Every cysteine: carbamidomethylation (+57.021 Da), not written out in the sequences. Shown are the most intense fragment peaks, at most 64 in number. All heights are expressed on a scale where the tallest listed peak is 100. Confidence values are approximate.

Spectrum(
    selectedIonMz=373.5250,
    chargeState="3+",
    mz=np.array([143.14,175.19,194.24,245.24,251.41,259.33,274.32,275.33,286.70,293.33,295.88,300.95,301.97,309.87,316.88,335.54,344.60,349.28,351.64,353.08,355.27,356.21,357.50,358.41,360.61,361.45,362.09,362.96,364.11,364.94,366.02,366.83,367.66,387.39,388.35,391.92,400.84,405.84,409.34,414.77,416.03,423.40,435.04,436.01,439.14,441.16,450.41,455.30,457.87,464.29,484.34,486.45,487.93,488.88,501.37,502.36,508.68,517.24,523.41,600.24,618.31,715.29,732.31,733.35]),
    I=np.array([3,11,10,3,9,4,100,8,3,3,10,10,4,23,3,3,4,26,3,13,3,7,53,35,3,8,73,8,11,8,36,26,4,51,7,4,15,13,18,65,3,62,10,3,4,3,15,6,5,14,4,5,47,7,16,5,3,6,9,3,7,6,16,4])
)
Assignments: y1 at 175.19 | y3 2+ at 194.24 | y4 2+ at 251.41 | b4 2+ at 259.33 | y2 at 274.32 | b5 2+ at 309.87 | y3 at 387.39 | y7-H2O 2+ at 400.84 | b7 2+ at 423.40 | y4 at 501.37 | y4 13C at 502.36 | b4 at 517.24 | b5 at 618.31 | b6 at 732.31 | b6 13C at 733.35
Ranked matches: {"YHSETNIVR": "almost certain, 99%"}
Elemental formula: C48H75N15O16; Residues the ladder does not order: Y1-E4

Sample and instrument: The biological source of the sample is Magallana gigas. Recorded for this sample: material: gill mitochondria; extract: phosphoprotein-enriched mitochondrial proteins. Digest: trypsin. Fragments were measured at unit resolution, so match them within 0.5 m/z.